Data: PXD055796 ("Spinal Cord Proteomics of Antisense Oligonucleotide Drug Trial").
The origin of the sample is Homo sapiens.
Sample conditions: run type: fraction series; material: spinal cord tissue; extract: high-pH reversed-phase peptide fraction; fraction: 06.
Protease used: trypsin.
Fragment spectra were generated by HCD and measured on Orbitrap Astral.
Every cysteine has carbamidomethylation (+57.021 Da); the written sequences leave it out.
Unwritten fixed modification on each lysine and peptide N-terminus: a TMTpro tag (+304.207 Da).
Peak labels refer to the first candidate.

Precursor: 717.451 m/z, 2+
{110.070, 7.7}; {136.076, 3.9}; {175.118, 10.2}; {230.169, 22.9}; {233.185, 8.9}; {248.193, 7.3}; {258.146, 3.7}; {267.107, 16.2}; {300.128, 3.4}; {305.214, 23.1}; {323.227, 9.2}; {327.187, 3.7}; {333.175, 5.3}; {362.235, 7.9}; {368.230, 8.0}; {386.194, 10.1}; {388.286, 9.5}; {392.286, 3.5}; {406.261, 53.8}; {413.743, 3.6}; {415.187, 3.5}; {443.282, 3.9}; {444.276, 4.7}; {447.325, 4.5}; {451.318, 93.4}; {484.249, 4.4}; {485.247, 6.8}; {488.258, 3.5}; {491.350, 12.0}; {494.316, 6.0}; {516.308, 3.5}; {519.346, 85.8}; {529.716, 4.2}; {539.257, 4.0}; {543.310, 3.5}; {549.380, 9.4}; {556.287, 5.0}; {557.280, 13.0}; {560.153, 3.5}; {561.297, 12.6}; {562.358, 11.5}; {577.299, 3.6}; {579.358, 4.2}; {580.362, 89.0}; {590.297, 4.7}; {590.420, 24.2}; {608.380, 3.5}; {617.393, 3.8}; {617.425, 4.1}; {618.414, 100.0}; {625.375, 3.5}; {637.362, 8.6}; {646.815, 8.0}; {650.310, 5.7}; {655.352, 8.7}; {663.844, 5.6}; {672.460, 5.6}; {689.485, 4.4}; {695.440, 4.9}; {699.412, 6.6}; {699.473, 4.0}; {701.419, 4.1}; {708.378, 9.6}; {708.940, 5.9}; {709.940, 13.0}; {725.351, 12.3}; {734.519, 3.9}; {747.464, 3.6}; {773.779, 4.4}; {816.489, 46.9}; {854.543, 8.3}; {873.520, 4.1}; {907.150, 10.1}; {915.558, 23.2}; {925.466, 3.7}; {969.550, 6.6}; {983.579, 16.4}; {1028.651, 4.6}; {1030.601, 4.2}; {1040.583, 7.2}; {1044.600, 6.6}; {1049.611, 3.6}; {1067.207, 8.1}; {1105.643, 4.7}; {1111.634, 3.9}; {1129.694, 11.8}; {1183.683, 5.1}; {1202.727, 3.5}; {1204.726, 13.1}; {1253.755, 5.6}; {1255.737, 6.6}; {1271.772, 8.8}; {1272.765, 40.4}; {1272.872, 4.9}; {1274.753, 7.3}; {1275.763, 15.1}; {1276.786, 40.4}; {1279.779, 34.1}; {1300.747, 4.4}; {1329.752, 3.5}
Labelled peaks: y(1) +K 451.32, y(2) +E 580.36, y(4) +VH 816.49, y(5) +V 915.56, b(1) +T 406.26, b(2) +L 519.35, b(3) +V 618.41, b(5) +VH 854.54, b(6) +E 983.58, y(3)-H2O 699.41, b(4)-H2O 699.47, a(2) 491.35, a(3) 590.42, parent-NH3++ 708.94, int HE 267.11, Imm-H 110.07, cleaved tag 305.21
Peptide candidates:
1) TLVVHEK	85%
Formula: C53[13C]14H114N12[15N]4O17
Matched intensity: 49%
Bond coverage: 5 of 6
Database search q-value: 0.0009
From protein: Superoxide dismutase [Cu-Zn] (SOD1, P00441)
Species: Homo sapiens
Measured neutral mass: 1432.887 Da
Order not shown by the fragments: V4-H5